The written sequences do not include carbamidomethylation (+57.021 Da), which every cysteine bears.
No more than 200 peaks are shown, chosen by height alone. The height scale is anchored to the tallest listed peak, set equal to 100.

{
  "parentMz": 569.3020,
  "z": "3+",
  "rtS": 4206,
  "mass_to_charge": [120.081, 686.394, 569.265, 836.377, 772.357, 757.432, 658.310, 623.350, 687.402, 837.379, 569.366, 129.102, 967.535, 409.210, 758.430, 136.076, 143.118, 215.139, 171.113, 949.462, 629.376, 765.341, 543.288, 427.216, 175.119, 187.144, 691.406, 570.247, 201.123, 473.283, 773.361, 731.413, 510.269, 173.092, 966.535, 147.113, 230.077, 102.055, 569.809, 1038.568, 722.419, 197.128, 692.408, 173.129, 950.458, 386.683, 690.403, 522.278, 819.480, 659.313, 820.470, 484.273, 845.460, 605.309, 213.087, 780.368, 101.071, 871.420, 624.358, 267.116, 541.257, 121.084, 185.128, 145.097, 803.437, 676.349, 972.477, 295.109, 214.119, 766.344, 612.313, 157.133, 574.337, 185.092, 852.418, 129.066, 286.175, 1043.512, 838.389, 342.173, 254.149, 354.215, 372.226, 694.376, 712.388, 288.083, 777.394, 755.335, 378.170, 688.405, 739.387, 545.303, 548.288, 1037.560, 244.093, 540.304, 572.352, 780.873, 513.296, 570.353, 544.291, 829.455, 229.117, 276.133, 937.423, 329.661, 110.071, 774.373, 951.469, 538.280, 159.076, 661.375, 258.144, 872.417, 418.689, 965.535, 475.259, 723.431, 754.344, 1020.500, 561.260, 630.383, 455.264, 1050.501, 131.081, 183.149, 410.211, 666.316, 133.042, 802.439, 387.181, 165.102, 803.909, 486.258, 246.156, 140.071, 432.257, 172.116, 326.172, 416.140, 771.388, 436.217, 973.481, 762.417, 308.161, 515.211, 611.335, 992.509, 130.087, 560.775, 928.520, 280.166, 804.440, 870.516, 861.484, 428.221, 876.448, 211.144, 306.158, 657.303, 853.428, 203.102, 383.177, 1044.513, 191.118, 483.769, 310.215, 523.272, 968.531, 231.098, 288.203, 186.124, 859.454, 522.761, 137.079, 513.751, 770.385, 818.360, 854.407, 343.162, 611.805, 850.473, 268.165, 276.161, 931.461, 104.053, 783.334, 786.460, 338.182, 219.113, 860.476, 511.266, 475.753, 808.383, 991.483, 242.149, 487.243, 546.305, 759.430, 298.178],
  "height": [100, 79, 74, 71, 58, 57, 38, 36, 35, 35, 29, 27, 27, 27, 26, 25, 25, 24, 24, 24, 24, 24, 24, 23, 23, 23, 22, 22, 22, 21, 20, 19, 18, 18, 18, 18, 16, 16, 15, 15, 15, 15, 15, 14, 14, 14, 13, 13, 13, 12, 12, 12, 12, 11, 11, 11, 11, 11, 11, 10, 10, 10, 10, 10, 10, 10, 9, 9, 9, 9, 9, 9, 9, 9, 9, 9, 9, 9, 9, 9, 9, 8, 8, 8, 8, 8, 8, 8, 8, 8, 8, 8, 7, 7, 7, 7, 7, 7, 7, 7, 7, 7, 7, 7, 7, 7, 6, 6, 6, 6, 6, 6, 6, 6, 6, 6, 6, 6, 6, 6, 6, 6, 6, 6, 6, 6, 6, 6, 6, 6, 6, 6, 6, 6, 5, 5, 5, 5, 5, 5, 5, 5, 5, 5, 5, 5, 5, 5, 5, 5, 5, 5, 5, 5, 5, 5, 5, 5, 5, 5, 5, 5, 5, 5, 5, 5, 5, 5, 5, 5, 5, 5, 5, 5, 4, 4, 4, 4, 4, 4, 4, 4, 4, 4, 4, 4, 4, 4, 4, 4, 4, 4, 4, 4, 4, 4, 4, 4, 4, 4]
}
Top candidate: KAFSDSEAIAGGVNLAR
How sure: secure, 99%
Chemical formula: C73H120N22O25
Monoisotopic mass: 1704.8795 Da
Bond coverage: 9 of 16
Stretches of unproven order: K1-E7, N14-L15
Marked peaks:
imm E: 102.055
imm F: 120.081
imm F isotope: 121.084
b3-H2O^2: 165.102
y1: 175.119
int. GGV: 214.119
int. IAG: 242.149
y2: 246.156
b7^2: 383.177
b8^2: 418.689
y4: 473.283
y5: 572.352
y6: 629.376
y6 isotope: 630.383
y7: 686.394
y7 isotope: 687.402
y7 2nd isotope: 688.405
y8: 757.432
y8 isotope: 758.430
y8 2nd isotope: 759.430
b7: 765.341
b7 isotope: 766.344
a8: 808.383
b8-H2O: 818.360
b8: 836.377
b8 isotope: 837.379
b8 2nd isotope: 838.389
y9: 870.516
b9: 949.462
b9 isotope: 950.458
b9 2nd isotope: 951.469
a10: 992.509
b10: 1020.500
Likely also present: DGDQVITAYR, 2+, precursor 569.28. Ions: b3 288.083, y2 338.182, b4 416.140, y4 510.269, b5 515.211, y5 623.350, y6 722.419, y7 850.473

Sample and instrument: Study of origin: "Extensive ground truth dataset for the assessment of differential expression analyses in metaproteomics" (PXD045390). Proteolysis was carried out with trypsin. Setup: Orbitrap Exploris 480, HCD.